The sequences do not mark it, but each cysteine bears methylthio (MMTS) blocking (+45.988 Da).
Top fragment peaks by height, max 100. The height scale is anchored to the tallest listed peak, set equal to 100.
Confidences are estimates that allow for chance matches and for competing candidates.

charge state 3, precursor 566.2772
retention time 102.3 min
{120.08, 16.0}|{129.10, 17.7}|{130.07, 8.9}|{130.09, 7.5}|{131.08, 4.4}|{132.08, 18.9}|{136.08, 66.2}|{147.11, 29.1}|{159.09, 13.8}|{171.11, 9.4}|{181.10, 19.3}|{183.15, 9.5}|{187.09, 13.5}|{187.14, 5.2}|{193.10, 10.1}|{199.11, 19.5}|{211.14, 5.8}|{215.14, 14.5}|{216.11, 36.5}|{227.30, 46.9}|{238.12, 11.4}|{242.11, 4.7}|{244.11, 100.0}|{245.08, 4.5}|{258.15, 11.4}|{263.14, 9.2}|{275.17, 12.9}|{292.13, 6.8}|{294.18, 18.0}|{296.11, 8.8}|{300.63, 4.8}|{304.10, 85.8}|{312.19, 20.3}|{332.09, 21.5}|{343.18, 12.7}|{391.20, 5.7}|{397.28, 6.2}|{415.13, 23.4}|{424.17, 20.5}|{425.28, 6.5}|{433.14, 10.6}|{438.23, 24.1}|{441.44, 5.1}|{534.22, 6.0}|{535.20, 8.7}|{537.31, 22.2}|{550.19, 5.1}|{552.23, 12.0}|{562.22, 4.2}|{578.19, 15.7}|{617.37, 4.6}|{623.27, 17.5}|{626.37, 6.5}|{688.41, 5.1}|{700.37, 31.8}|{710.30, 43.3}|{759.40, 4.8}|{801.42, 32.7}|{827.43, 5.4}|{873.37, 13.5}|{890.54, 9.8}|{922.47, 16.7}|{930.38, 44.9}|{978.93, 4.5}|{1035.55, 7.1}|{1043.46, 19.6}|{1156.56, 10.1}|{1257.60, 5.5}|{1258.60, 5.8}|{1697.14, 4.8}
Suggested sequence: GWVPTLLGYSAQGACK (99%)
Modifications: only the fixed ones
Formula: C76H117N19O21S2
Theoretical neutral mass: 1695.8113 Da
Source protein: Mitochondrial phosphate carrier protein 3, mitochondrial (MPT3, Q9FMU6)
Protein positions: 135-150
Organism: Arabidopsis thaliana
Observed mass: 1695.810 Da
Fragment assignments:
* 129.10 = y1-18
* 130.09 = y1-17
* 136.08 = imm. Y
* 147.11 = y1
* 159.09 = imm. W
* 216.11 = a2
* 244.11 = b2
* 294.18 = internal PTL-18
* 296.11 = y2
* 312.19 = internal PTL
* 343.18 = b3
* 424.17 = y4
* 425.28 = internal PTLL
* 535.20 = y5-17
* 552.23 = y5
* 623.27 = y6
* 710.30 = y7
* 873.37 = y8
* 930.38 = y9
* 1043.46 = y10
* 1156.56 = y11
* 1257.60 = y12
* 1258.60 = y12 iso1

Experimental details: organism=Arabidopsis thaliana. Sample details: strain: Col-0; material: seedlings, 7-day-old; extract: streptavidin pull-down of biotinylated proteins, on-bead trypsin digest. Proteolysis: trypsin. Setup: Orbitrap Exploris 480, HCD.